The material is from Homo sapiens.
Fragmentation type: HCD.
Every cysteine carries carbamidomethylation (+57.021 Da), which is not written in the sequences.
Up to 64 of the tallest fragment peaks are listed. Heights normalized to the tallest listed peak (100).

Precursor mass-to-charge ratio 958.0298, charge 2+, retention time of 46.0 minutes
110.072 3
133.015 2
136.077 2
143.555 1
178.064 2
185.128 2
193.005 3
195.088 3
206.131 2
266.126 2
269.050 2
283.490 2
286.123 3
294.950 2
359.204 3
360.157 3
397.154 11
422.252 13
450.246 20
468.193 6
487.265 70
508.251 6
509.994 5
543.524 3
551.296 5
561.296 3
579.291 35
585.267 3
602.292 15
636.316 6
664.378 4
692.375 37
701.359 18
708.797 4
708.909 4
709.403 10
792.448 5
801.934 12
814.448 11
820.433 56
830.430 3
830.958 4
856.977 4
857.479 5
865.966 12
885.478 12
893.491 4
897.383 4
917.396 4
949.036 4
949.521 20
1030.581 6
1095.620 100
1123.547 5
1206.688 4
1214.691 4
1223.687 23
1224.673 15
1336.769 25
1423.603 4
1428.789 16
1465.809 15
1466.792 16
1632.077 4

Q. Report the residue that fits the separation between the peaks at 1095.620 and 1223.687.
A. It works out to 128.067, which fits glutamine (Q) (residue mass 128.059).

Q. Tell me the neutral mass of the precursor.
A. Take the m/z, subtract 1.00728, multiply what remains by 2, and you get 1914.045 Da.

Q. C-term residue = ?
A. Serine [S].

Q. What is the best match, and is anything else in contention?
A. LAAGHELQPLAIVDQRPS (almost certain)

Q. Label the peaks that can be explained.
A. immonium H (110.07); b2 (185.13); int(GH) (195.09); int(AGH) (266.13); y3 (359.20); a5 (422.25); b5 (450.25); y4 (487.27); int(HELQ) (508.25); a6 (551.30); b6 (579.29); y5-NH3 (585.27); y5 (602.29); a7 (664.38); b7 (692.38); y6 (701.36); y14++ (801.93); y7 (814.45); b8 (820.43); b16++ (856.98); b16++ M+1 (857.48); y16++ (865.97); y8 (885.48); precursor-H2O++ (949.04); precursor-NH3++ (949.52); b10 (1030.58); y10 (1095.62); b12 (1214.69); y11 (1223.69); y12 (1336.77); b14 (1428.79); y13 (1465.81)

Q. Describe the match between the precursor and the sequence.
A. The theoretical value, m/z 958.0234, yields a relative error of +6.6 ppm.